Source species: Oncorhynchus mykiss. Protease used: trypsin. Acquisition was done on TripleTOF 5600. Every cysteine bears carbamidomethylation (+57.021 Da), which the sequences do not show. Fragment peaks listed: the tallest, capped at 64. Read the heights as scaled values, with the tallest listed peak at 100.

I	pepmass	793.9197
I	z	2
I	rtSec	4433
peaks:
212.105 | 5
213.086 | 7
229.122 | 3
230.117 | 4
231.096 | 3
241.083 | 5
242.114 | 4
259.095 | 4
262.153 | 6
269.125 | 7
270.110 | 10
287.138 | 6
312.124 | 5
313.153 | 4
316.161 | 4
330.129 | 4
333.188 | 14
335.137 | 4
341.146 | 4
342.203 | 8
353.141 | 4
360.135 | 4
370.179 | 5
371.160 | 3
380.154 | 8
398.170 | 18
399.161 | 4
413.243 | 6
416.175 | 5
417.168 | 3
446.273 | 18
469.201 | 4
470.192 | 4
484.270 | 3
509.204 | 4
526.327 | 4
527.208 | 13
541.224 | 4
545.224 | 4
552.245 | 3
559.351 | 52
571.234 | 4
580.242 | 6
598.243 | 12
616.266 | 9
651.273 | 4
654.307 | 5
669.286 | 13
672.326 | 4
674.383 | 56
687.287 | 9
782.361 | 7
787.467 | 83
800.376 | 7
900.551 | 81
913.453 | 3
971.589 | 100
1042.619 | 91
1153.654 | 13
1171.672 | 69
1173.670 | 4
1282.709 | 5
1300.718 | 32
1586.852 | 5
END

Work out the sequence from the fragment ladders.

The precursor has m/z 793.9197 and charge 2+, which gives a neutral mass of 1585.825 Da.

The y series goes from the C-terminus, and its starting value is water plus a proton (19.018):
y2 262.153: +243.135 = a gap that fits D + K, or R + S (order open)
y3 333.188: +71.035 = A
y4 446.273: +113.085 = L/I
y5 559.351: +113.078 = L/I
y6 674.383: +115.032 = D
y7 787.467: +113.084 = L/I
y8 900.551: +113.084 = L/I
y9 971.589: +71.038 = A
y10 1042.619: +71.030 = A
y11 1171.672: +129.053 = E
y12 1300.718: +129.046 = E
Final y -> MH+: 286.11 = residues not identified by this step

b ions, from the N-terminus, starting at a proton (1.007):
b? 287.138: +286.131 = residues not identified by this step
b? 416.175: +129.037 = E
b? 545.224: +129.049 = E
b? 616.266: +71.042 = A
b? 687.287: +71.021 = A
b? 800.376: +113.089 = L/I
b? 913.453: +113.077 = L/I

Reading, N- to C-terminus: <286.131>EEAALLDLLA<243.135> (unresolved stretches are given as masses). L = Leu or Ile.

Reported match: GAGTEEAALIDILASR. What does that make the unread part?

- GAGT: calculated 286.128, observed 286.131
- SR: calculated 243.133, observed 243.135
Peptide mass: 1585.831 Da (calculated).

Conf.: high, 99%
Interpreted peaks:
mz,ion
213.086,internal-TE-H2O
231.096,internal-TE
241.083,internal-EE-H2O
259.095,internal-EE
262.153,y2
269.125,b4-H2O
287.138,b4
316.161,y3-NH3
330.129,internal-EEA
333.188,y3
342.203,internal-LID
398.170,b5-H2O
413.243,internal-ALID
416.175,b5
446.273,y4
527.208,b6-H2O
545.224,b6
559.351,y5
598.243,b7-H2O
616.266,b7
669.286,b8-H2O
674.383,y6
687.287,b8
782.361,b9-H2O
787.467,y7
800.376,b9
900.551,y8
913.453,b10
971.589,y9
1042.619,y10
1153.654,y11-H2O
1171.672,y11
1282.709,y12-H2O
1300.718,y12